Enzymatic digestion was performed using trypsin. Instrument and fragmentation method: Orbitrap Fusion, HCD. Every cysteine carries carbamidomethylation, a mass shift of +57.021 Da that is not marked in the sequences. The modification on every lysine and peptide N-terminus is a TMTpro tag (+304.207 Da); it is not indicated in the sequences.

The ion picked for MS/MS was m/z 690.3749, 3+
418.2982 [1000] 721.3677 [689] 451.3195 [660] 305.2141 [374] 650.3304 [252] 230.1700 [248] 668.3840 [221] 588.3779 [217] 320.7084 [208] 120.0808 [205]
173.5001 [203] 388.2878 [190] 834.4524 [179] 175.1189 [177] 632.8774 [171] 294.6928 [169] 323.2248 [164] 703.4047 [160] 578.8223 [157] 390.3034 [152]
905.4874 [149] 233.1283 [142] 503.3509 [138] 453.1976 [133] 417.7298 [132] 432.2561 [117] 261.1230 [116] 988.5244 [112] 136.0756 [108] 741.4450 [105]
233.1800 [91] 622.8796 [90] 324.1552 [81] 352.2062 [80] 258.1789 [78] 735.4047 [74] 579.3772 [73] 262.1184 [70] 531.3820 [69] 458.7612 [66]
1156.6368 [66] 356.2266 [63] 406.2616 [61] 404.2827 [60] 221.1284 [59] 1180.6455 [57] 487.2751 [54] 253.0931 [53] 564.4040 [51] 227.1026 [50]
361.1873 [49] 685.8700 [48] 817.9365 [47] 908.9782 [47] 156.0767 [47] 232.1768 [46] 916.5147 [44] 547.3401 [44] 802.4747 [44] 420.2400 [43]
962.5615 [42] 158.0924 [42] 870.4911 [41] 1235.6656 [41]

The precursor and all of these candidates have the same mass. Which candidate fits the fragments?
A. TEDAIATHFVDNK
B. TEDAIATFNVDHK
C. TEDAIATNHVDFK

Option B. Counting the matched b and y ions gives 7 for A, 14 for B and 7 for C.

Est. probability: 0.99
Marked peaks: 451.3195 y1; 588.3779 y2; 294.6928 y2++; 703.4047 y3; 352.2062 y3++; 802.4747 y4; 916.5147 y5; 458.7612 y5++; 1235.6656 y8; 406.2616 b1; 650.3304 b3; 721.3677 b4; 834.4524 b5; 905.4874 b6; 988.5244 b7-H2O; 361.1873 internal FNV; 120.0808 immonium F; 305.2141 cleaved tag